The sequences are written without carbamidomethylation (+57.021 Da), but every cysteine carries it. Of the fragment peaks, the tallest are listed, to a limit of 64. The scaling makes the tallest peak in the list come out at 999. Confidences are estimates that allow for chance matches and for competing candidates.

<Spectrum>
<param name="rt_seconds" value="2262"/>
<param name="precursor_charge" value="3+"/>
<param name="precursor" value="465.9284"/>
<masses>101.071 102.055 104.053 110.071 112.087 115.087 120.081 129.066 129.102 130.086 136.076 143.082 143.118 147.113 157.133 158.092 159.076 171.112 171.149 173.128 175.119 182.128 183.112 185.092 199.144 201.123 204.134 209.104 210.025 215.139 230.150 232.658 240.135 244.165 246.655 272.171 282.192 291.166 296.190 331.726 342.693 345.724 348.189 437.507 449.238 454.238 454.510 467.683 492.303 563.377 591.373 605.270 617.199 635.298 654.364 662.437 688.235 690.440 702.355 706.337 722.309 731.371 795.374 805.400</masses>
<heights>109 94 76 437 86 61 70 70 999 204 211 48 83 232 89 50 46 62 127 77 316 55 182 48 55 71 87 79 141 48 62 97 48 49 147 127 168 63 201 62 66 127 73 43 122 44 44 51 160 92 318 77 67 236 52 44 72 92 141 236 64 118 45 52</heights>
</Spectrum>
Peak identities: y1 +K at 147.113, y2 +G at 204.134, y3 +S at 291.166, y4 +G at 348.189, y5 +T at 449.238, y7 +GE at 635.298, y8 +A at 706.337, y9 +V at 805.400, b4 at 492.303, b4^2 at 246.655, b5 +V at 591.373, b5^2 at 296.190, b6 +V at 690.440, b6^2 at 345.724, y1-H2O at 129.102, y1-NH3 at 130.086, a5 at 563.377, immonium E at 102.055, immonium H at 110.071, immonium R-NH3 at 112.087
Putative peptide: HRVVVVAGETGSGK, probability 99%
Protein match: ATP-dependent RNA helicase DHX29 (DHX29, Q7Z478)
Location: 588-601
Organism: Homo sapiens
Precursor neutral mass: 1394.763 Da

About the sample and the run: organism=Homo sapiens. CD34+ peripheral blood cells expanded and differentiated to CFU-E, growth-factor deprived, lysed in RIPA buffer; whole-cell lysate digested, fractionated, label-free LC-MS/MS on Q Exactive; proteomic ruler copy numbers. Conditions of this sample: strain: primary erythroid progenitor (CFU-E) cells; material: whole cell lysate; clinical group: healthy donor; treatment: unstimulated, growth factor deprived; method: label-free LC-MS/MS, Q Exactive. Enzymatic digestion was performed using trypsin. Acquired with HCD fragmentation.